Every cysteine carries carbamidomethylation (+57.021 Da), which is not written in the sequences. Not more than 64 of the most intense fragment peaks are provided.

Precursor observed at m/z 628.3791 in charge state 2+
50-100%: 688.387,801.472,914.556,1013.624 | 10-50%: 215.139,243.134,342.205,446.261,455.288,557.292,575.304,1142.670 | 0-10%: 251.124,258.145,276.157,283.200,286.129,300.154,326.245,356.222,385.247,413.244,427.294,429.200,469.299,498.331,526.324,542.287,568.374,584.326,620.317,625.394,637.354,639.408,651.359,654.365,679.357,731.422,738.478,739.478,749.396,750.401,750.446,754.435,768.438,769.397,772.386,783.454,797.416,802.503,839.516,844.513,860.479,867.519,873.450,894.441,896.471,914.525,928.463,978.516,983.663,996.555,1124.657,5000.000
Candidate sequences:
- LEVLLLEGLEK (0.99)
Modifications: none; Calculated mass: 1254.7435 Da; Precursor mass error: +0.1 ppm; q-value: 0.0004; Precursor neutral mass: 1254.744 Da; Residues whose order the peaks leave open: E10-K11
Peak identities: 215.139 -> a2+ | 243.134 -> b2+ | 258.145 -> y2-H2O+ | 276.157 -> y2+ | 300.154 -> internal-LEG | 326.245 -> internal-VLL | 342.205 -> b3+ | 427.294 -> a4+ | 429.200 -> internal-EGLE | 446.261 -> y4+ | 455.288 -> b4+ | 557.292 -> y5-H2O+ | 568.374 -> b5+ | 575.304 -> y5+ | 688.387 -> y6+ | 783.454 -> y7-H2O+ | 801.472 -> y7+ | 867.519 -> b8+ | 914.556 -> y8+ | 1013.624 -> y9+ | 1124.657 -> y10-H2O+ | 1142.670 -> y10+

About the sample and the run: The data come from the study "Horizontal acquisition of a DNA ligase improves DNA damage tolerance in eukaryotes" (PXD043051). The sample comes from Adineta vaga. The protease used was trypsin. Acquired on timsTOF Pro.